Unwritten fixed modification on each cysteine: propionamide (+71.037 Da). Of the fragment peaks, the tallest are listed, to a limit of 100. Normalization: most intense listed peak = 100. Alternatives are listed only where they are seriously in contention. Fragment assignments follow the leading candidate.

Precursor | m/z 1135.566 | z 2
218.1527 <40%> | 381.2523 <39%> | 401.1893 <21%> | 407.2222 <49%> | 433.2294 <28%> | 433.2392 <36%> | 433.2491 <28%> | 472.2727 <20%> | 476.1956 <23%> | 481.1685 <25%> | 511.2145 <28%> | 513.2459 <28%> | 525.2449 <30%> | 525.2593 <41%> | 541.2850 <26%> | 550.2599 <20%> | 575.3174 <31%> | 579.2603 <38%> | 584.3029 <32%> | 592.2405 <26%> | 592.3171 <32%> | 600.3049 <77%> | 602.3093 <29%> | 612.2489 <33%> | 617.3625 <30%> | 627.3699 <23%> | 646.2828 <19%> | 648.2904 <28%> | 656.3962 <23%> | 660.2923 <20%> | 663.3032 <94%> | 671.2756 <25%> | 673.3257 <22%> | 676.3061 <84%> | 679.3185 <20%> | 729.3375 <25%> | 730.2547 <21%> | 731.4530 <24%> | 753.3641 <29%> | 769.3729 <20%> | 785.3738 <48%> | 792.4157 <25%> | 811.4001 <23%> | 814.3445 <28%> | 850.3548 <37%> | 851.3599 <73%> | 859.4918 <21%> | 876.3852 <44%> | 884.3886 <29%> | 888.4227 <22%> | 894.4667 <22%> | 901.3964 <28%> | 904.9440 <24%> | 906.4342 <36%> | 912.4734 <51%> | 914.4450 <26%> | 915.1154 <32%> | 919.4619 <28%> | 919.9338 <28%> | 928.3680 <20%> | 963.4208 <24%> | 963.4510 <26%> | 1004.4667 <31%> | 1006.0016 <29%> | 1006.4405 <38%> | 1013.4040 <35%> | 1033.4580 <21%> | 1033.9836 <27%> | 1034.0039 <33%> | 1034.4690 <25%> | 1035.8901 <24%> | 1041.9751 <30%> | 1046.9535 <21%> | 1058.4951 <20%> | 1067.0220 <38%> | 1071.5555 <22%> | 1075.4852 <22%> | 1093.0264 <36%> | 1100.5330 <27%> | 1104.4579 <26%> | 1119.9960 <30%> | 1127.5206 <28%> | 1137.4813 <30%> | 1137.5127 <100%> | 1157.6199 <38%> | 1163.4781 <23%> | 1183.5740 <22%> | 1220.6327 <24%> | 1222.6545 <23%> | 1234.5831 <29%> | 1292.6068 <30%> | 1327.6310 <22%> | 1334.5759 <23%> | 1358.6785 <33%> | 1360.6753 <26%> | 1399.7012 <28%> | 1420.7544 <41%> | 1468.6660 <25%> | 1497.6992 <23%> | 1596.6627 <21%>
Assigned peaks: 433.2392 [y4+]; 617.3625 [y6+]; 859.4918 [y8+]; 1220.6327 [y11+]; 1420.7544 [y13+]; 676.3061 [b5+]; 850.3548 [b6+]; 963.4510 [b7+]; 602.3093 [y11-NH3++]; 1033.4580 [b8-NH3+]; 1034.4690 [b8-NH3+ 13C]
Putative peptide: YPQCLCLSPTYELALQTGK, highly likely
Mods: only the fixed ones
Theoretical neutral mass: 2269.1123 Da
Cleavages seen: 7 of 18
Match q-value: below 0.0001

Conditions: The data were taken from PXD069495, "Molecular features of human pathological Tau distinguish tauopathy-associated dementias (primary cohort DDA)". The biological source of the sample is Homo sapiens. Digest: trypsin. The mass spectrometer was timsTOF Pro.